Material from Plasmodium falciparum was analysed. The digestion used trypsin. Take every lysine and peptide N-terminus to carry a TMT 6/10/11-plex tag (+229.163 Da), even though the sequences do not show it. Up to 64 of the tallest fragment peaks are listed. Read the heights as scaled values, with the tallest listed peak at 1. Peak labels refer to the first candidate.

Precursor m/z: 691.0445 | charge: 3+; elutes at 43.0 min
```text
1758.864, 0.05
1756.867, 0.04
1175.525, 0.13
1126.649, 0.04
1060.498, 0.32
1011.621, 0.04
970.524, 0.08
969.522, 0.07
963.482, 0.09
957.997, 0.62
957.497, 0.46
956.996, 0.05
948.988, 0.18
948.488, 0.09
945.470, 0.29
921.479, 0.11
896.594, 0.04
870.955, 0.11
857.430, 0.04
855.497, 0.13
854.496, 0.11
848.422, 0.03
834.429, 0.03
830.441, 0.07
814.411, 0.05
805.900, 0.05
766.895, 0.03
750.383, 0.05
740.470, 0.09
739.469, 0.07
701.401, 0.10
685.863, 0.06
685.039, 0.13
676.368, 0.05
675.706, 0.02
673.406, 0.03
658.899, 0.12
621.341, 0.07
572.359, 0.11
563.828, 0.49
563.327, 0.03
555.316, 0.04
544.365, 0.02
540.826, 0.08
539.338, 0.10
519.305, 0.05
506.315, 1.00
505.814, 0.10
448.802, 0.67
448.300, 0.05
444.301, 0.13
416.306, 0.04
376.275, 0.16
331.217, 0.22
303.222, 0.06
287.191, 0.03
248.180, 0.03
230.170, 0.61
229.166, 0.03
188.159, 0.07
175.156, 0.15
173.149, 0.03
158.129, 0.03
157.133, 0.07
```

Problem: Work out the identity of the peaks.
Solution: 230.170 -> intact tag | 303.222 -> a1 | 331.217 -> b1 | 376.275 -> y1 | 416.306 -> a2 | 444.301 -> b2 | 448.802 -> y3++ | 506.315 -> y4++ | 539.338 -> y2 | 544.365 -> a3 | 555.316 -> y5-NH3++ | 563.828 -> y5++ | 572.359 -> b3 | 621.341 -> y6++ | 673.406 -> a4 | 685.039 -> precursor-H2O+++ | 685.863 -> y7++ | 701.401 -> b4 | 750.383 -> y8++ | 766.895 -> b9++ | 805.900 -> y9-NH3++ | 814.411 -> y9++ | 830.441 -> b5 | 848.422 -> b10++ | 870.955 -> y10++ | 896.594 -> y3 | 945.470 -> b6 | 1011.621 -> y4 | 1060.498 -> b7 | 1126.649 -> y5 | 1175.525 -> b8

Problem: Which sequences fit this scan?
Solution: TLQEEDN(+0.98)DKYK
P(correct): 0.99

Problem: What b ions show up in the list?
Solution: b1, b2, b3, b4, b5, b6, b7, b8, b9 and b10.

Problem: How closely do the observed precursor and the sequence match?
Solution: Error in ppm: +1.3 (calculated m/z 691.0436).